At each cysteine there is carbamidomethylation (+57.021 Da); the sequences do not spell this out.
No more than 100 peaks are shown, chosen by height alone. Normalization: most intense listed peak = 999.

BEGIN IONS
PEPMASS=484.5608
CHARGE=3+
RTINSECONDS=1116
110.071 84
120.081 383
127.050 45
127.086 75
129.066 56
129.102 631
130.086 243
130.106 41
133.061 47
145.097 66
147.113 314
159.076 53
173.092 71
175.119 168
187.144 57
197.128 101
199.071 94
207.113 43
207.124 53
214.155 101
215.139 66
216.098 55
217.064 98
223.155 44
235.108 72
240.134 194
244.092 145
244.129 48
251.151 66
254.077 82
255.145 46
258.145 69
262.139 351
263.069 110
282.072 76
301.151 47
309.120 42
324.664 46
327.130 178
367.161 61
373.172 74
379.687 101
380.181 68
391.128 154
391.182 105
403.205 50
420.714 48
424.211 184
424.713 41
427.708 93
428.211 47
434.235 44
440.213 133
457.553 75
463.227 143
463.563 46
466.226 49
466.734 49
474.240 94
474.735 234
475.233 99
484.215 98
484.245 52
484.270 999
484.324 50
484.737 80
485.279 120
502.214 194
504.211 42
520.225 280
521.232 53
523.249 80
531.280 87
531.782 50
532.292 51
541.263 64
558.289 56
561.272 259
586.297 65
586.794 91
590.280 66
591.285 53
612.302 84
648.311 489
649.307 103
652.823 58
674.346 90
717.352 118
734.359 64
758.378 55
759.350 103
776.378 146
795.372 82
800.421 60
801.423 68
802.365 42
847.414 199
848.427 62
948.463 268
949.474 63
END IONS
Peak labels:
- y1, 147.113
- y2, 262.139
- y3, 391.182
- y4, 520.225
- y5++, 324.664
- y6, 776.378
- y7, 847.414
- y7++, 424.211
- y8, 948.463
- y8++, 474.735
- y9++, 531.280
- y11++, 652.823
- b2, 263.069
- b3, 391.128
- b4, 504.211
- b8++, 466.734
- y1-H2O, 129.102
- y1-NH3, 130.086
- y2-H2O, 244.129
- y3-H2O, 373.172
- y4-H2O, 502.214
- y6-NH3, 759.350
- y6-H2O++, 379.687
- y6-NH3++, 380.181
- y8-NH3++, 466.226
- y10-H2O++, 586.297
- y10-NH3++, 586.794
- b2-CH4SO, 199.071
- b3-CH4SO, 327.130
- b4-CH4SO, 440.213
- b5-CH4SO, 541.263
- b6-CH4SO, 612.302
- precursor-CH4SO+++, 463.227
- internal TA-CO, 145.097
- internal TA, 173.092
- internal IT-CO, 187.144
- internal IT-H2O, 197.128
- internal IT, 215.139
- internal DQ-CO, 216.098
- internal KE-H2O, 240.134
- internal DQ, 244.092
- internal KE, 258.145
- internal TAQ, 301.151
- y1-H2O M+1, 130.106
- y7++ M+1, 424.713
- precursor-CH4SO+++ M+1, 463.563
- y8++ M+1, 475.233
- y4 M+1, 521.232
- y9++ M+1, 531.782
- y8 M+1, 949.474
ID: M[+15.9949]DQITAQKEEDK (near certain, 99%)
Mods: oxidation on M1 | Molecular formula: C58H98N16O25S | Theoretical neutral mass: 1450.6610 Da | Error: -0.3 ppm | Protein match: Synaptopodin-2 (SYNPO2, Q9UMS6) | Residues: 502-513 | Protein's organism: Homo sapiens | Order not fixed by the main ion series: none

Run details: Source organism: Homo sapiens. Conditions of this sample: clinical group: histologically normal; time: adult; material: rectum; extract: SDS-PAGE gel protein fractionation; method: gel fractionation, LTQ Orbitrap Elite; fraction: 13. Digestion of the proteins employed trypsin. Frag. method: HCD.